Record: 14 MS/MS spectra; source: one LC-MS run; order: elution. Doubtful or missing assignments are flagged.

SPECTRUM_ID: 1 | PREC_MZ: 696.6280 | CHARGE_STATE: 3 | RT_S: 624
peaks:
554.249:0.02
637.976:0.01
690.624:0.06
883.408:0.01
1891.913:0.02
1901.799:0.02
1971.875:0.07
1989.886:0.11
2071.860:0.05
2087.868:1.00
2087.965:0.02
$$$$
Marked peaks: 554.249 -> y10²⁺, 1901.799 -> y18, 883.408 -> b10-H3PO4, 690.624 -> precursor-H2O³⁺, 2087.868 -> precursor
Proposed peptides: {"EGQGGAGRTS[Phospho]PGGRTS[Phospho]PEAR": "tentative", "EGQGGAGRTS[Phospho]PGGRT[Phospho]SPEAR": "speculative"}

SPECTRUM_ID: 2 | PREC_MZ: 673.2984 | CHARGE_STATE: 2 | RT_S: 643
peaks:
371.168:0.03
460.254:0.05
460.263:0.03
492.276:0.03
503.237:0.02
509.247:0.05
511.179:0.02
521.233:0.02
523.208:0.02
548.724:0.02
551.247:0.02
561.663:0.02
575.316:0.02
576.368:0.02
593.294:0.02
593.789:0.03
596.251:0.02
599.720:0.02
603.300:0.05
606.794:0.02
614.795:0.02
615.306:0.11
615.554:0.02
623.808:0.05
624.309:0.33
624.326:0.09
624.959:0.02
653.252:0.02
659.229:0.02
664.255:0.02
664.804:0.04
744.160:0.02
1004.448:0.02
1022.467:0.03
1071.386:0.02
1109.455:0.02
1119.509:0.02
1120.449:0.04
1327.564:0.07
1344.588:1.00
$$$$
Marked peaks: 659.229 -> y5, 1120.449 -> y10, 1022.467 -> y10-H3PO4, 1119.509 -> y11-H3PO4, 551.247 -> b11-H3PO4²⁺, 624.309 -> precursor-H3PO4²⁺
Proposed peptides: {"KPSTSSVTS[Phospho]DEK": "fair", "KPSTSSVT[Phospho]SDEK": "speculative"}

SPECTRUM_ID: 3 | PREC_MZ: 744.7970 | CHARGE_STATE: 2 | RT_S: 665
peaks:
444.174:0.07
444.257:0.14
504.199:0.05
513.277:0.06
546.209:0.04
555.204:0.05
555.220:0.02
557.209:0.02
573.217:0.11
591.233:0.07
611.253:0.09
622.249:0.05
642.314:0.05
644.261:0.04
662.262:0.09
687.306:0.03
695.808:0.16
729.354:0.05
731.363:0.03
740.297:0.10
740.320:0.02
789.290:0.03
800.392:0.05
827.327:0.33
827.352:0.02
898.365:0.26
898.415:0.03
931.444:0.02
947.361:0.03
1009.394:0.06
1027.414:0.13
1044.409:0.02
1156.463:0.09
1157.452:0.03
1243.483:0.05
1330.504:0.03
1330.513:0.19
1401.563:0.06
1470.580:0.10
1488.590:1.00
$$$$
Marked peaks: 444.257 -> y4, 611.253 -> y5, 740.297 -> y6, 827.327 -> y7, 898.365 -> y8, 1027.414 -> y9, 1156.463 -> y10, 1243.483 -> y11, 622.249 -> y11²⁺, 1330.513 -> y12, 1401.563 -> y13, 591.233 -> b6, 662.262 -> b7, 513.277 -> y5-H3PO4, 642.314 -> y6-H3PO4, 729.354 -> y7-H3PO4, 800.392 -> y8-H3PO4, 1009.394 -> y9-H2O, 444.174 -> b5-H2O, 573.217 -> b6-H2O, 644.261 -> b7-H2O, 947.361 -> b10-H3PO4, 1044.409 -> b11-H3PO4, 695.808 -> precursor-H3PO4²⁺, 1488.590 -> precursor
Proposed peptides: {"SASSEEASES[Phospho]PTAR": "firm"}
From protein: BCL-6 corepressor-like protein 1 (BCORL1, Q5H9F3)
Taxon: Homo sapiens
Residues the ladder does not order: P11-R14

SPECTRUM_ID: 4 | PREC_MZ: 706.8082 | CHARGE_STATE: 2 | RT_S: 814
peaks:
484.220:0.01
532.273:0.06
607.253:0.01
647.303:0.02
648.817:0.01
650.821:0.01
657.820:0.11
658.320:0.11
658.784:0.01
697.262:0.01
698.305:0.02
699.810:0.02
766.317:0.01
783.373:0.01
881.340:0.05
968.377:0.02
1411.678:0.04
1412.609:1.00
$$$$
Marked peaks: 532.273 -> y5, 647.303 -> y6, 766.317 -> b6, 881.340 -> b7, 968.377 -> b8, 484.220 -> b4-H3PO4, 783.373 -> b7-H3PO4, 657.820 -> precursor-H3PO4²⁺, 1412.609 -> precursor, 658.320 -> precursor-H3PO4²⁺ 13C
Proposed peptides: {"RES[Phospho]EALDSPNSK": "good"}
From protein: Ataxin-1-like (ATXN1L, P0C7T5)
Taxon: Homo sapiens
Residues the ladder does not order: R1-L6, P9-K12

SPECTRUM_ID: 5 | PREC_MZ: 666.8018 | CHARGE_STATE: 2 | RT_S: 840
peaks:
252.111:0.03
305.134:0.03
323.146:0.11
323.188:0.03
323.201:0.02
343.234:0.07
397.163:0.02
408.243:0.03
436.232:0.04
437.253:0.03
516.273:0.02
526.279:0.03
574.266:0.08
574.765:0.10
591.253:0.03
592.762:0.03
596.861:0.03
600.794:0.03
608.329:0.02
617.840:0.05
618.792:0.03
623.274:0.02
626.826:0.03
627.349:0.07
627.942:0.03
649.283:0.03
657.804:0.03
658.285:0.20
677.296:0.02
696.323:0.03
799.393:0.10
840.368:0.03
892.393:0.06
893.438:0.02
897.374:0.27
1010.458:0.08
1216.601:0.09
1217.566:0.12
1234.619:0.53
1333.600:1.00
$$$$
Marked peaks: 343.234 -> y3, 897.374 -> y9, 1010.458 -> y10, 574.266 -> y11²⁺, 323.146 -> b3, 436.232 -> b4, 627.349 -> y7-H3PO4, 799.393 -> y9-H3PO4, 305.134 -> b3-H2O, 591.253 -> b6-NH3, 677.296 -> b7-H2O, 892.393 -> b10-H3PO4, 657.804 -> precursor-H2O²⁺, 658.285 -> precursor-NH3²⁺, 574.765 -> y11²⁺ 13C
Proposed peptides: {"ANHLGDSGGT[Phospho]PVK": "tentative", "ANHLGDS[Phospho]GGTPVK": "speculative"}
From protein: TBC1 domain family member 1 (TBC1D1, Q86TI0)
Taxon: Homo sapiens

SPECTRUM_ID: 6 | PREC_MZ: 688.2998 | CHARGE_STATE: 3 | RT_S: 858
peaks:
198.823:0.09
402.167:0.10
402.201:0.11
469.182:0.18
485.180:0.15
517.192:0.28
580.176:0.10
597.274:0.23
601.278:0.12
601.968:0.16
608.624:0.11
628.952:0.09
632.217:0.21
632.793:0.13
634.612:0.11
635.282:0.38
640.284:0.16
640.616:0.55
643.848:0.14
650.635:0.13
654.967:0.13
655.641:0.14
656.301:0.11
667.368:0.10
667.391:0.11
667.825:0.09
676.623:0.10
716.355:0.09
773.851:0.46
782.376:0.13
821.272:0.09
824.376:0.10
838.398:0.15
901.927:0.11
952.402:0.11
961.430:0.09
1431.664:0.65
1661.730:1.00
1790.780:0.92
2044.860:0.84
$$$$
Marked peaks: 667.825 -> y13²⁺, 1431.664 -> y14, 716.355 -> y14²⁺, 773.851 -> y15²⁺, 1661.730 -> y16, 1790.780 -> y17, 640.284 -> y18³⁺, 402.167 -> b4, 517.192 -> b5, 632.217 -> b6, 667.368 -> y14-H3PO4²⁺, 782.376 -> y16-H3PO4²⁺, 655.641 -> precursor-H3PO4³⁺
Proposed peptides: {"GSQEDDPAATQRPPS[Phospho]NGGAK": "fair", "GSQEDDPAAT[Phospho]QRPPSNGGAK": "speculative"}
From protein: Transcription factor 20 (TCF20, Q9UGU0)
Taxon: Homo sapiens

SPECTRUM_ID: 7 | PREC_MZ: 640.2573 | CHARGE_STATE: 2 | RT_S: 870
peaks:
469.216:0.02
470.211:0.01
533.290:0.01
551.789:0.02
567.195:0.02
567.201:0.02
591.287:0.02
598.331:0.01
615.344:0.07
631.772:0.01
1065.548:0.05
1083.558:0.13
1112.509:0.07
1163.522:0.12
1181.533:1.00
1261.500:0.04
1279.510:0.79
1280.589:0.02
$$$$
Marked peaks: 615.344 -> y5, 1112.509 -> y9, 567.195 -> b5-H3PO4, 1279.510 -> precursor
Proposed peptides: {"S[Phospho]SRSS[Phospho]PELTR": "speculative", "SS[Phospho]RSS[Phospho]PELTR": "speculative", "SSRS[Phospho]S[Phospho]PELTR": "speculative", "S[Phospho]SRS[Phospho]SPELTR": "speculative"}

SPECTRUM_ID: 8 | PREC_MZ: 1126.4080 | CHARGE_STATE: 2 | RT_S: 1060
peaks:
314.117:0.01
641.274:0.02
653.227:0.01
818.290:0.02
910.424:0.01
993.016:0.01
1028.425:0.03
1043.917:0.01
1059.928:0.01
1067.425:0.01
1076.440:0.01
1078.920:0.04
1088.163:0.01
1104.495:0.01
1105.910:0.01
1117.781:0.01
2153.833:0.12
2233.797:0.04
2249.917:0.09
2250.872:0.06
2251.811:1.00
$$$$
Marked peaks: 314.117 -> y2, 641.274 -> b5, 2251.811 -> precursor
Proposed peptides: {"TLHC[Carbamidomethyl]EGTEINS[Phospho]DDEQES[Phospho]K": "speculative", "TLHC[Carbamidomethyl]EGT[Phospho]EINSDDEQES[Phospho]K": "speculative", "TLHC[Carbamidomethyl]EGT[Phospho]EINS[Phospho]DDEQESK": "speculative"}

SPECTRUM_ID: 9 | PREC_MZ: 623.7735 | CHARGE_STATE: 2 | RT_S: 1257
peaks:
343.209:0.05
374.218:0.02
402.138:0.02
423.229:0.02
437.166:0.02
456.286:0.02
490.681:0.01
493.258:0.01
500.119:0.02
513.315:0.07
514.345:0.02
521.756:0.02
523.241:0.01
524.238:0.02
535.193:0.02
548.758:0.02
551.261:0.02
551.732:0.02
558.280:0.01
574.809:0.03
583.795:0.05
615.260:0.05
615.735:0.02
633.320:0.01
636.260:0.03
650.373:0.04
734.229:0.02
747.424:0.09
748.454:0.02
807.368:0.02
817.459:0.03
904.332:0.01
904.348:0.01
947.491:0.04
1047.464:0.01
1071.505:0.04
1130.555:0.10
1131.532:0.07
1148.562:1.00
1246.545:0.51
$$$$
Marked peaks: 343.209 -> y3, 456.286 -> y4, 513.315 -> y5, 650.373 -> y6, 747.424 -> y7, 374.218 -> y7²⁺, 523.241 -> y9²⁺, 500.119 -> b4, 734.229 -> b6, 904.332 -> b8, 947.491 -> y9-H3PO4, 402.138 -> b4-H3PO4, 636.260 -> b6-H3PO4, 615.260 -> precursor-NH3²⁺, 1246.545 -> precursor
Proposed peptides: {"SNMS[Phospho]PHGLPAR": "good", "S[Phospho]NMSPHGLPAR": "speculative"}
From protein: Metastasis-associated protein MTA1 (MTA1, Q13330)
Taxon: Homo sapiens
Residues the ladder does not order: S1-N2, M3-S4, P9-R11

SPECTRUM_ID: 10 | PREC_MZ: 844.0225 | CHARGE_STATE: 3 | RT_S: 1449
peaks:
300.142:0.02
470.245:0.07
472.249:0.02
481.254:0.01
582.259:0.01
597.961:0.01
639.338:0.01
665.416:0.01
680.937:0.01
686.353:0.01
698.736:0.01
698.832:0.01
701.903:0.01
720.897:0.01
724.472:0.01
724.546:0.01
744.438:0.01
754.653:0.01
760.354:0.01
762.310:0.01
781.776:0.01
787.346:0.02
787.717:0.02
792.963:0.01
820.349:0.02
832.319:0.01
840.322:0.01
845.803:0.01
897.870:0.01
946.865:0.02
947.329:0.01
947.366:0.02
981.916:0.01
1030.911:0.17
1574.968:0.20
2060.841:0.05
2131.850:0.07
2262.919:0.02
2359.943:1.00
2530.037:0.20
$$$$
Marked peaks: 946.865 -> y17²⁺, 1030.911 -> y19²⁺, 2131.850 -> y20, 2359.943 -> y22, 470.245 -> b5, 897.870 -> y17-H3PO4²⁺, 981.916 -> y19-H3PO4²⁺, 2530.037 -> precursor, 947.366 -> y17²⁺ 13C
Proposed peptides: {"AVPMAPAPAS[Phospho]PGSSNDSSARS[Phospho]QER": "speculative", "AVPMAPAPAS[Phospho]PGSSNDSS[Phospho]ARSQER": "speculative", "AVPMAPAPAS[Phospho]PGSSNDS[Phospho]SARSQER": "speculative", "AVPMAPAPAS[Phospho]PGSS[Phospho]NDSSARSQER": "speculative"}

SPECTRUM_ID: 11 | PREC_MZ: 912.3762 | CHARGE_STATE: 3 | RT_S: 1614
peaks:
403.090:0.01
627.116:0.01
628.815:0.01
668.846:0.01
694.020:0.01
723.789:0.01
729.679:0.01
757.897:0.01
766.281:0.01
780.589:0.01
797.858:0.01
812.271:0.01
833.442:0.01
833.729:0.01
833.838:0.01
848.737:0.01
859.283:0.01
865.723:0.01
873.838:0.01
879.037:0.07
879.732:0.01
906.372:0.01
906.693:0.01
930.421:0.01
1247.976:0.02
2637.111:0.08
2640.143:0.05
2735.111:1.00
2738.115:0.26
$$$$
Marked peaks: nothing assigned
Proposed peptides: unknown

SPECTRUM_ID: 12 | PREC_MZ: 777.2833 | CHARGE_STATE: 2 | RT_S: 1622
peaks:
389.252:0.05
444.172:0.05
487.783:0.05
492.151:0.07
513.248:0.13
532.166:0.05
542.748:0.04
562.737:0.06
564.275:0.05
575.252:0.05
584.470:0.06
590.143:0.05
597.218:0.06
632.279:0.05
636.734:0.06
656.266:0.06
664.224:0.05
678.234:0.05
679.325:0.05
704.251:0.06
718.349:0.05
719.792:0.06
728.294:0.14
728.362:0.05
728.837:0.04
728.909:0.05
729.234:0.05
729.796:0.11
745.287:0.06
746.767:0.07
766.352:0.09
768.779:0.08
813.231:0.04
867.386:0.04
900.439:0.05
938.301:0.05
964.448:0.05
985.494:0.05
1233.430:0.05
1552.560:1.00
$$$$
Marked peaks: 564.275 -> y4, 679.325 -> y5, 766.352 -> y6, 867.386 -> y7, 964.448 -> y8, 590.143 -> b4, 492.151 -> b4-H3PO4, 728.294 -> precursor-H3PO4²⁺, 768.779 -> precursor-NH3²⁺
Proposed peptides: {"FC[Carbamidomethyl]DS[Phospho]PTSDLEM[Oxidation]R": "good"}
From protein: Zinc finger protein 609 (ZNF609, O15014)
Taxon: Homo sapiens
Residues the ladder does not order: F1-S4, L9-R12

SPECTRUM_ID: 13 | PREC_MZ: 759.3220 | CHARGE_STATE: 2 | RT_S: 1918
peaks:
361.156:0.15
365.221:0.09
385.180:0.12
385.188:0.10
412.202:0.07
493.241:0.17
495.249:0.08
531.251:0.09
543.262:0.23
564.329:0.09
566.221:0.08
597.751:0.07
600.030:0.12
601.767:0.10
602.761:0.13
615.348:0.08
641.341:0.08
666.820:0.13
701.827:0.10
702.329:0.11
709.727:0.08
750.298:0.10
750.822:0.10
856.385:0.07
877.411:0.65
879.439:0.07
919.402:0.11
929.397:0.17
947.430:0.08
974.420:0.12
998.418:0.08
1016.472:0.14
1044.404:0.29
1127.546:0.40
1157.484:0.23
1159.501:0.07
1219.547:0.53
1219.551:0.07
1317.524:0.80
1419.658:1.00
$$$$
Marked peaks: 493.241 -> y4, 877.411 -> y8, 1044.404 -> y9, 1157.484 -> y10, 1317.524 -> y11, 361.156 -> b3, 1219.547 -> y11-H3PO4, 666.820 -> y12-H3PO4²⁺, 543.262 -> b5-H3PO4, 856.385 -> b8-H3PO4, 750.822 -> precursor-NH3²⁺
Proposed peptides: {"SLC[Carbamidomethyl]LS[Phospho]PSEASQMK": "firm"}
From protein: Anaphase-promoting complex subunit 1 (ANAPC1, Q9H1A4)
Taxon: Homo sapiens
Residues the ladder does not order: S1-L2, P6-A9, S10-K13

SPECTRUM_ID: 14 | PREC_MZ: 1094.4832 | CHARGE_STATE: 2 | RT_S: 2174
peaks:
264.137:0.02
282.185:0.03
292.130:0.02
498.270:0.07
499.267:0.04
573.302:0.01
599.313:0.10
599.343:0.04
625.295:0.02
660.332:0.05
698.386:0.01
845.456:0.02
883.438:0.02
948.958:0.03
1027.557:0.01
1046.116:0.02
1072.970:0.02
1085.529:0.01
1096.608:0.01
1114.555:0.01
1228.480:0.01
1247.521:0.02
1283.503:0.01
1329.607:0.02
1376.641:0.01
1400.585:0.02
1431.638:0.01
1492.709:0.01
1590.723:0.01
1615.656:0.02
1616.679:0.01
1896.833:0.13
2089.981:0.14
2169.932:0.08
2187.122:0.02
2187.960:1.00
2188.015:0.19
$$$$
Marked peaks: 498.270 -> y4, 599.313 -> y5, 698.386 -> y6, 845.456 -> y7, 1615.656 -> y14, 1896.833 -> y17, 292.130 -> b2, 573.302 -> b5, 660.332 -> b6, 1228.480 -> b11, 1329.607 -> y12-H3PO4, 264.137 -> a2, 2187.960 -> precursor
Proposed peptides: {"YQPLASTAS[Phospho]DNDFVTPEPR": "good", "YQPLAST[Phospho]ASDNDFVTPEPR": "speculative"}
From protein: Condensin complex subunit 1 (NCAPD2, Q15021)
Taxon: Homo sapiens
Residues the ladder does not order: Y1-Q2, P3-A5, T7-N11, P16-R19

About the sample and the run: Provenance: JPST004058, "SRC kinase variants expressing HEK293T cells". The analysed material came from Homo sapiens. Sample details: strain: HEK293T; material: cell lysate; extract: TiO2 phosphopeptide enrichment; genotype: GFP only (control). The proteins had been digested by trypsin.